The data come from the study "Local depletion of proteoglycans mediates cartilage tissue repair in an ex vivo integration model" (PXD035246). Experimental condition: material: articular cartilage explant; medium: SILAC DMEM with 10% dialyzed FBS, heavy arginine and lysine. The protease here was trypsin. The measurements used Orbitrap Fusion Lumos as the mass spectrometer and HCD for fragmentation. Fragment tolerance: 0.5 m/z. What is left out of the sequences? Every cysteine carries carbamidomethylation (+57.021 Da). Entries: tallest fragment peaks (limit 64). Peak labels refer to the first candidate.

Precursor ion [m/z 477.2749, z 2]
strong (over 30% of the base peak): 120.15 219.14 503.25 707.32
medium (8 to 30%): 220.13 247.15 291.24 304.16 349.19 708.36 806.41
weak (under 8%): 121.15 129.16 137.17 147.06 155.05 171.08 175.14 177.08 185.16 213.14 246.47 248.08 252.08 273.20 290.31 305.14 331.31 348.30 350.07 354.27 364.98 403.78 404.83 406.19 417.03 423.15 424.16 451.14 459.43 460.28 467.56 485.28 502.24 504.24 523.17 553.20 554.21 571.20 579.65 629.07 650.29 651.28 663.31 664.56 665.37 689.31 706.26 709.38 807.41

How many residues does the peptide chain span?
It has 8 residues.

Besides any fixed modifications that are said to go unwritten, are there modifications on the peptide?
Yes. On the peptide: a heavy SILAC label on K7 and a heavy SILAC label on K8.

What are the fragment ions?
707.32: y6, 219.14: a2, 503.25: y4, 247.15: b2, 708.36: y6 isotope, 291.24: y2, 806.41: y7, 304.16: b3, 403.78: y7++, 423.15: a4, 504.24: y4 isotope, 650.29: y5, 807.41: y7 isotope, 485.28: y4-H2O, 155.05: y1, 273.20: y2-H2O, 689.31: y6-H2O, 451.14: b4, 354.27: y6++, 651.28: y5 isotope

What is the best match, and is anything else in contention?
FVGFPDK(+8)K(+8) (prob. 0.99)